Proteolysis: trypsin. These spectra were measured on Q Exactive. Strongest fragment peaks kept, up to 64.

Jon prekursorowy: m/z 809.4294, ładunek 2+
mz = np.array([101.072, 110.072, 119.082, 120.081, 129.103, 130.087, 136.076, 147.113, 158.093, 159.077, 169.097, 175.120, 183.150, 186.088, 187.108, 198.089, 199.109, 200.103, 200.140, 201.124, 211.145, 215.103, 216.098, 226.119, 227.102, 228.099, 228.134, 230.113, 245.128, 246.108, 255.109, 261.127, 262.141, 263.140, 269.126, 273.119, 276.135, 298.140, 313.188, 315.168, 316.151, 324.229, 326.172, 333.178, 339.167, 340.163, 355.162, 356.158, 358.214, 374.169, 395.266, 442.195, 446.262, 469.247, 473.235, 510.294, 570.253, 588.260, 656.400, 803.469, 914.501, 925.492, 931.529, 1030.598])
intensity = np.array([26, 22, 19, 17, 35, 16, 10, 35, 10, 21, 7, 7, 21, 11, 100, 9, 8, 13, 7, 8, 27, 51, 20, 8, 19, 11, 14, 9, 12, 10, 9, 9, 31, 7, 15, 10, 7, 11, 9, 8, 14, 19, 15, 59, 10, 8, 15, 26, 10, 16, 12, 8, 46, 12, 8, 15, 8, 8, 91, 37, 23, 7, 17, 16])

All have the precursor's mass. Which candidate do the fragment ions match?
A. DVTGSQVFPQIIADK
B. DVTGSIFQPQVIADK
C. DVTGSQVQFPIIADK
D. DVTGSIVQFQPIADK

Answer: C
Per candidate, the matched b and y ions number 9 for A, 6 for B, 11 for C and 6 for D.

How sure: high, 99%
Annotation:
101.072: immonium Q
120.081: immonium F
129.103: y1-18
130.087: y1-17
147.113: y1
159.077: int(TG)
183.150: int(PI-28)
187.108: a2
198.089: int(SQ-18)
200.140: int(QV-28)
201.124: int(VT)
211.145: int(PI)
215.103: b2
216.098: int(SQ)
228.099: int(TGS-18)
228.134: int(QV)
245.128: int(FP)
246.108: int(TGS)
255.109: int(GSQ-18)
262.141: y2
273.119: int(GSQ)
276.135: int(QF)
298.140: b3-18
315.168: y3-18
316.151: b3
324.229: int(PII)
333.178: y3
355.162: b4-18
358.214: int(FPI)
374.169: int(TGSQ)
395.266: int(PIIA)
442.195: b5-18
446.262: y4
510.294: int(PIIAD)
570.253: b6-18
588.260: b6
656.400: y6
803.469: y7
914.501: y8-17
931.529: y8
1030.598: y9